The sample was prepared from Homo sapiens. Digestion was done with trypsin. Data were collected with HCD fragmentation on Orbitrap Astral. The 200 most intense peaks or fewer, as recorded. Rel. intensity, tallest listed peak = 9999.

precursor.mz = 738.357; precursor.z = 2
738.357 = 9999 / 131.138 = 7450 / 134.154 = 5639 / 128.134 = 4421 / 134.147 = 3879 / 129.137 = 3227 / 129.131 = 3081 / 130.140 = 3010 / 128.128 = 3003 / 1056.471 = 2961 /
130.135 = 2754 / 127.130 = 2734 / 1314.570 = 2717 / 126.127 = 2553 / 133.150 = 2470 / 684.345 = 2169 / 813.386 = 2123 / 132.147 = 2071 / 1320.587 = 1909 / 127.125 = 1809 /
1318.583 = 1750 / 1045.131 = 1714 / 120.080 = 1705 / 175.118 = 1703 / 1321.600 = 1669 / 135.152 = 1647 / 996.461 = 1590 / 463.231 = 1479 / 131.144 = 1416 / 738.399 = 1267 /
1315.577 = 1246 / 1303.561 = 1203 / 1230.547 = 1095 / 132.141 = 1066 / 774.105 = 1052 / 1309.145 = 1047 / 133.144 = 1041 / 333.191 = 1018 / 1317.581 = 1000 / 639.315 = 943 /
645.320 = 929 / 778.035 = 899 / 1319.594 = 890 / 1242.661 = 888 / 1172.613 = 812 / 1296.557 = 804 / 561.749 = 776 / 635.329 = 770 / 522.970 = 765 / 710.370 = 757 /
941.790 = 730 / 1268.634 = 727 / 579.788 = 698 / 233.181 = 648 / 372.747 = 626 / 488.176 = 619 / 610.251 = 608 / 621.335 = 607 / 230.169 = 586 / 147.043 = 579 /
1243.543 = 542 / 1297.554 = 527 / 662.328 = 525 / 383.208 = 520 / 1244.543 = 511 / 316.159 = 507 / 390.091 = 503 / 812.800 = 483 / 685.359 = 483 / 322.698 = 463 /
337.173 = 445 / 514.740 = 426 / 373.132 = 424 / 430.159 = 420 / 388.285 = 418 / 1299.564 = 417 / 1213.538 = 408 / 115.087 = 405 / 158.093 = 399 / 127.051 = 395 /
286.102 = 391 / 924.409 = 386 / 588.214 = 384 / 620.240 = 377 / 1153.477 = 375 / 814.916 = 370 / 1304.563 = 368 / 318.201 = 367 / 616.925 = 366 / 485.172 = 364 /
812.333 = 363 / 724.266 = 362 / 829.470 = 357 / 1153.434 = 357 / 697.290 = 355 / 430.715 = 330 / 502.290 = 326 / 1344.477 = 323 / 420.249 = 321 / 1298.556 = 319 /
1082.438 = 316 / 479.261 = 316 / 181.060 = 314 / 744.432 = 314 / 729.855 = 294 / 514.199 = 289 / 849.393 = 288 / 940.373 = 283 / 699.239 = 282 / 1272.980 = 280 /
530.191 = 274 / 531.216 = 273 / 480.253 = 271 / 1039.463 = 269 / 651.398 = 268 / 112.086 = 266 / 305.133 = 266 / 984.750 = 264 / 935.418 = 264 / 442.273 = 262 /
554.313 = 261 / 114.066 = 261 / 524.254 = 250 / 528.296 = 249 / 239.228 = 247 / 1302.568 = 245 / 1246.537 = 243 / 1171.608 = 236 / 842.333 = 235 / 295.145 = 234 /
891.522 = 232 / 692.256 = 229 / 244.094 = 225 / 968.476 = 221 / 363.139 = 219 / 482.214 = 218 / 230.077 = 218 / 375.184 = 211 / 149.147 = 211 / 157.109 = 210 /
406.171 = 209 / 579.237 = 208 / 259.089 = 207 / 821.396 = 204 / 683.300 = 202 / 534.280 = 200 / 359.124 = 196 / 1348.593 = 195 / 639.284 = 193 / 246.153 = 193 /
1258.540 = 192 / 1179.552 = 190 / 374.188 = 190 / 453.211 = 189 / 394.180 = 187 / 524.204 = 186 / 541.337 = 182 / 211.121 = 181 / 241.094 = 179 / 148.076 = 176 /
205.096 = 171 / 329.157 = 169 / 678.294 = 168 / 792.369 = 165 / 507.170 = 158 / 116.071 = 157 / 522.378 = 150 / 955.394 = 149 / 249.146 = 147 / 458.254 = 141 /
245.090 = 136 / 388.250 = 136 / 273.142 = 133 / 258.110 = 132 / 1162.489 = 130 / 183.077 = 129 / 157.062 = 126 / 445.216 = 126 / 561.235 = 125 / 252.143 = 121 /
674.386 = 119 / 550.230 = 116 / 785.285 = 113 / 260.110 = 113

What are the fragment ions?
y1 = 175.118, y2 = 246.153, y3 = 333.191, y4 = 480.253, y6 = 684.345, y7 = 813.386, y9 = 1056.471, b1 = 420.249, b2 = 534.280, b4 = 792.369, b5 = 849.393, b6 = 996.461, b8 = 1230.547, y1-H2O = 157.109, y1-NH3 = 158.093, y3-NH3 = 316.159, y4-NH3 = 463.231, y8-H2O = 924.409, y9-NH3 = 1039.463, b3-H2O = 645.320, b8-NH3 = 1213.538, a3 = 635.329, a5 = 821.396, precursor-NH3++ = 729.855, precursor++ = 738.357, internal NEE = 373.132, internal NEEG = 430.159, internal FFSA = 453.211, imm R-NH3 = 112.086, imm F = 120.080, reporter ion = 126.127, reporter ion = 127.125, reporter ion = 127.130, reporter ion = 128.128, reporter ion = 128.134, reporter ion = 129.131, reporter ion = 129.137, reporter ion = 130.135, reporter ion = 130.140, reporter ion = 131.138, reporter ion = 131.144, reporter ion = 132.141, reporter ion = 132.147, reporter ion = 133.144, reporter ion = 133.150, reporter ion = 134.147, reporter ion = 134.154, reporter ion = 135.152

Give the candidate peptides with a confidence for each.
[+304.2071]-DNEEGFFSAR
Estimated probability: 99%

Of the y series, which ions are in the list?
y1, y2, y3, y4, y6, y7 and y9.

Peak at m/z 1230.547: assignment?
The peak at m/z 1230.547 is the ion b8, which here means the first 8 residues (DNEEGFFS), charge 1+.